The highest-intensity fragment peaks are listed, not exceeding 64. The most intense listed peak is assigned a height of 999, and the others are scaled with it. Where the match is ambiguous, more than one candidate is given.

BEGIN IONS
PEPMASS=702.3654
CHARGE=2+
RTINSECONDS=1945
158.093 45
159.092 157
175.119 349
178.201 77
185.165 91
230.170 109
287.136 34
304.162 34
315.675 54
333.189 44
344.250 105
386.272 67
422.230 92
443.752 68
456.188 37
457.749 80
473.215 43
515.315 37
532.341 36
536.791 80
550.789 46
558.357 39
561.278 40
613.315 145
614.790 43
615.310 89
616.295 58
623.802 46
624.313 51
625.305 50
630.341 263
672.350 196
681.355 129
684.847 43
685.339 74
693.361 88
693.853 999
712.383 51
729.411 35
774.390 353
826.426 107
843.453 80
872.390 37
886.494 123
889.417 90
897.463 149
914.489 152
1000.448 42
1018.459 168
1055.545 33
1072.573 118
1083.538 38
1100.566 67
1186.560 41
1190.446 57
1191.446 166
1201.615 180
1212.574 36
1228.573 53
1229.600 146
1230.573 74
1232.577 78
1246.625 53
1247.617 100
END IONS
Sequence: [TMT6plex]-REDVNAWER, probability 99%
Precursor mass error: +0.4 ppm | Bonds covered: 8 of 8 | Order taken from the database: none
Peaks accounted for: 158.09 (y1-NH3); 159.09 (immonium W); 175.12 (y1); 230.17 (intact tag); 287.14 (y2-NH3); 304.16 (y2); 386.27 (b1); 422.23 (b5²⁺); 457.75 (b6²⁺); 473.22 (y3-NH3); 515.32 (b2); 550.79 (b7²⁺); 561.28 (y4); 613.32 (b3-NH3); 615.31 (b8²⁺); 630.34 (b3); 693.36 (parent-H2O²⁺); 693.85 (parent-NH3²⁺); 712.38 (b4-NH3); 729.41 (b4); 774.39 (y6); 826.43 (b5-NH3); 843.45 (b5); 872.39 (y7-NH3); 886.49 (a6); 889.42 (y7); 897.46 (b6-NH3); 914.49 (b6); 1000.45 (y8-H2O); 1018.46 (y8); 1072.57 (a7); 1083.54 (b7-NH3); 1100.57 (b7)

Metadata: The sample originates from Mus musculus. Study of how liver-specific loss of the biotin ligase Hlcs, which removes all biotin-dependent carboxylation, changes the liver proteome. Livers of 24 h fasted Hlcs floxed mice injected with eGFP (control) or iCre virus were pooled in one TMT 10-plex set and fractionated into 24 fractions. Sample details: run type: fraction series; material: liver; genotype: Hlcs floxed; time: 24 h fasted; tmt mix: eGFP-injected control and iCre-injected Hlcs liver knockout; fraction: 4. The sample was digested using trypsin. Spectra were acquired by HCD fragmentation; the instrument was Orbitrap Fusion Lumos.